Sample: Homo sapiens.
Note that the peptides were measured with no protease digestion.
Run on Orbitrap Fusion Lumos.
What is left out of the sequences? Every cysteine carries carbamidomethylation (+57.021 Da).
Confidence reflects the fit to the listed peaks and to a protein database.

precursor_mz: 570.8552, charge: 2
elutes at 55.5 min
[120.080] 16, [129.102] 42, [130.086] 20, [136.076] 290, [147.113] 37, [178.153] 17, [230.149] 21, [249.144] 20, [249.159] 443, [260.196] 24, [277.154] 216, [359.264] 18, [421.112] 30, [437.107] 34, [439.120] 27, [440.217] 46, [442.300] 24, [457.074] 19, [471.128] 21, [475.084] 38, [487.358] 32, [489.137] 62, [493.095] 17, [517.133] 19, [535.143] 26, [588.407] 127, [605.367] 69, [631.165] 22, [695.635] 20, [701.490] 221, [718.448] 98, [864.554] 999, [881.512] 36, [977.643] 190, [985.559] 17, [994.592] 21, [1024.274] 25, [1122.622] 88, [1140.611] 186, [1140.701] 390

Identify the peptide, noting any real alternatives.
YLYITKVLK
Chance of being right: 99%

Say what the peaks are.
129.10 = y1-H2O, 130.09 = y1-NH3, 136.08 = imm(Y), 147.11 = y1, 230.15 = internal-TK, 249.16 = a2, 260.20 = y2, 277.15 = b2, 359.26 = y3, 440.22 = b3, 442.30 = internal-ITKV, 487.36 = y4, 588.41 = y5, 701.49 = y6, 864.55 = y7, 881.51 = b7, 977.64 = y8, 994.59 = b8, 1140.70 = prec

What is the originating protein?
ER lumen protein-retaining receptor 2 (KDELR2, P33947), residues 196 to 204; the same sequence is also encoded elsewhere (other genes: 1).

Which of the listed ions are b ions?
b2, b3, b7 and b8.

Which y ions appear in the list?
y1, y2, y3, y4, y5, y6, y7 and y8.

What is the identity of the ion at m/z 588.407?
The peak at m/z 588.407 belongs to y5, i.e. the last 5 residues (TKVLK), charge 1+.